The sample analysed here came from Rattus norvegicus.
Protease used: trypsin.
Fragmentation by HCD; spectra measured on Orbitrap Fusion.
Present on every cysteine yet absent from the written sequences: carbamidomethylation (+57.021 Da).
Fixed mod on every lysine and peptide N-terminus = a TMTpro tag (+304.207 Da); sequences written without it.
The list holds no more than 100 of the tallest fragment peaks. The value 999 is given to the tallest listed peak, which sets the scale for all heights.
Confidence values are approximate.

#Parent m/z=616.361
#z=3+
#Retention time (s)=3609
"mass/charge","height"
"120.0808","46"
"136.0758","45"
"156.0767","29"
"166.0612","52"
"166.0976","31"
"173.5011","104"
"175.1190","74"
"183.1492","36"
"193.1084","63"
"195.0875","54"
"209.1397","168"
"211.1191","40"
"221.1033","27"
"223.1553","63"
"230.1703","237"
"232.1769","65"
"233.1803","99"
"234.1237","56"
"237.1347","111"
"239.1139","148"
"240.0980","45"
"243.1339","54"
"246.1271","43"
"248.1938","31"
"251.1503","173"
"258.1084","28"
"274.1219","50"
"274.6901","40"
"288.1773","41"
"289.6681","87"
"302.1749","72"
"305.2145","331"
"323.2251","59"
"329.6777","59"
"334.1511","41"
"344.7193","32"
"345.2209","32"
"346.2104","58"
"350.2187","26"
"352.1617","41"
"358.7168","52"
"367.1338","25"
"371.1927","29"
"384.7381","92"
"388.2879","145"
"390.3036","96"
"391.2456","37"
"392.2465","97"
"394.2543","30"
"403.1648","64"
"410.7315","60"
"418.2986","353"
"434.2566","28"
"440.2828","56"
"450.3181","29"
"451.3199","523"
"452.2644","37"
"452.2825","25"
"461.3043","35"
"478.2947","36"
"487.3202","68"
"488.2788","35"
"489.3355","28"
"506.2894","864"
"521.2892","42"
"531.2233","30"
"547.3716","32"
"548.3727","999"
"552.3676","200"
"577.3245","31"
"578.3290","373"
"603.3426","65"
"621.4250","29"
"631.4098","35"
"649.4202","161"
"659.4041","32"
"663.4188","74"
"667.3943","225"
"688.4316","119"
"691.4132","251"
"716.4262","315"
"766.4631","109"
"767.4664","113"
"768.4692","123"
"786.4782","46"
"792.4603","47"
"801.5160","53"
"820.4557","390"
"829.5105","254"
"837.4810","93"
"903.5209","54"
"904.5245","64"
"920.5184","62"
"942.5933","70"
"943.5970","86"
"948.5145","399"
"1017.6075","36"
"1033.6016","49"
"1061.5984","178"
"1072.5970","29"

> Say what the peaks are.
451.3199 -> y1 | 548.3727 -> y2 | 274.6901 -> y2^2 | 649.4202 -> y3 | 786.4782 -> y4 | 418.2986 -> b1 | 578.3290 -> b2 | 691.4132 -> b3 | 820.4557 -> b4 | 948.5145 -> b5 | 1061.5984 -> b6 | 631.4098 -> y3-H2O | 768.4692 -> y4-H2O | 384.7381 -> y4-H2O^2 | 390.3036 -> a1 | 663.4188 -> a3 | 792.4603 -> a4 | 920.5184 -> a5 | 1033.6016 -> a6 | 371.1927 -> LEQ internal | 403.1648 -> CLE internal | 531.2233 -> CLEQ internal | 305.2145 -> tag ion

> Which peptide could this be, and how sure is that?
ICLEQLHTPK 0.99

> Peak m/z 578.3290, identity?
The peak at m/z 578.3290 belongs to b2, i.e. the first 2 residues (IC), charge 1+.

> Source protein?
E3 ubiquitin-protein ligase TRIM56 (Trim56, A6J044), residues 23 to 32.